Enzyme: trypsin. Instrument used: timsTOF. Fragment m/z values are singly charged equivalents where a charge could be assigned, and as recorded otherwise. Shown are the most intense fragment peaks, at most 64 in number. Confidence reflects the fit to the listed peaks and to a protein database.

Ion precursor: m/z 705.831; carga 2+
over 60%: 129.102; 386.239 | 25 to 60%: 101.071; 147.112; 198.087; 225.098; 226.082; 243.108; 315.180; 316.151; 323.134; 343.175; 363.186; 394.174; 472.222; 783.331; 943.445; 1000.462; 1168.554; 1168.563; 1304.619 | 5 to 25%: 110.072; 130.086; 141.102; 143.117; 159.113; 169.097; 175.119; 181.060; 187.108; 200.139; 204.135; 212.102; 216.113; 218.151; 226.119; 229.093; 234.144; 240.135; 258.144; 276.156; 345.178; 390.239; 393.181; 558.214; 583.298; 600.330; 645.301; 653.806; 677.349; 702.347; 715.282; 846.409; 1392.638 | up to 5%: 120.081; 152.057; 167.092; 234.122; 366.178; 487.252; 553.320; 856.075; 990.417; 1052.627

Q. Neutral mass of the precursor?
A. Applying (m/z − 1.00728) × 2 yields 1409.647 Da.

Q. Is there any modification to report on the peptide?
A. No reportable modification.

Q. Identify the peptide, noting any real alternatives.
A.
1) QNPAGPGSSGGDPAAK, probability 0.99

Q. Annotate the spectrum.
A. 147.112 -> y1, 218.151 -> y2, 386.239 -> y4, 702.347 -> y8, 846.409 -> y10, 943.445 -> y11, 472.222 -> y11 2+, 1000.462 -> y12, 1168.563 -> y14, 243.108 -> b2, 129.102 -> y1-H2O, 130.086 -> y1-NH3, 200.139 -> y2-H2O, 225.098 -> b2-H2O, 226.082 -> b2-NH3, 323.134 -> b3-NH3, 393.181 -> b4-H2O, 394.174 -> b4-NH3, 101.071 -> a1, 141.102 -> internal-PA-CO, 169.097 -> internal-PA, 212.102 -> internal-NP, 226.119 -> internal-PAG, 240.135 -> internal-PAA

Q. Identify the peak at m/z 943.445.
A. m/z 943.445 is due to y11, that is, the last 11 residues (PGSSGGDPAAK), charge 1+.

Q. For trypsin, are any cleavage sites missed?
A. No site was missed.

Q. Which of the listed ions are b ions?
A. b2.